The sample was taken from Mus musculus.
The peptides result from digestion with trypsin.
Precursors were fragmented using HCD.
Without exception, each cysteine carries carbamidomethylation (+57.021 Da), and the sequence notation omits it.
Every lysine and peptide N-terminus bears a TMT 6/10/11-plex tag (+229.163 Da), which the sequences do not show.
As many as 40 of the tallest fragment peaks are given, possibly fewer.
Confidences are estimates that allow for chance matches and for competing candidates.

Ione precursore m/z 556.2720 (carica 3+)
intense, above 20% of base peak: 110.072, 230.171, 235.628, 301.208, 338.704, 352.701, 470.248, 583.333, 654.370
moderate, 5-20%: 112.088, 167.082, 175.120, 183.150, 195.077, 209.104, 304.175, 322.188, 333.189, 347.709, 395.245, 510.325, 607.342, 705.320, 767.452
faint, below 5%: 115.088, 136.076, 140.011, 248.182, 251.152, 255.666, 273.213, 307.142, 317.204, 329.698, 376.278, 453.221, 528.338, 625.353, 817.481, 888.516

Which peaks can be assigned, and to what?
175.120 (y1 +R) | 333.189 (y3 +AS) | 470.248 (y4 +H) | 235.628 (y4++) | 583.333 (y5 +I) | 654.370 (y6 +A) | 767.452 (y7 +L) | 301.208 (b1 +A) | 453.221 (y4-NH3) | 705.320 (b5-H3PO4) | 273.213 (a1) | 209.104 (internal HA) | 251.152 (internal IH) | 322.188 (internal AIH) | 110.072 (immonium H) | 112.088 (immonium R-NH3) | 230.171 (intact tag)

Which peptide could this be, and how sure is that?
APS[Phospho]AS[Phospho]PLAIHASR
Posterior probability: 0.99

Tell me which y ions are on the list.
y1, y3, y4, y5, y6 and y7.

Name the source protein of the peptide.
MICAL-like protein 1 (Micall1, Q8BGT6), residues 492 to 504.

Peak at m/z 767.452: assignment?
Peak m/z 767.452 -> y7: the last 7 residues (LAIHASR), charge 1+.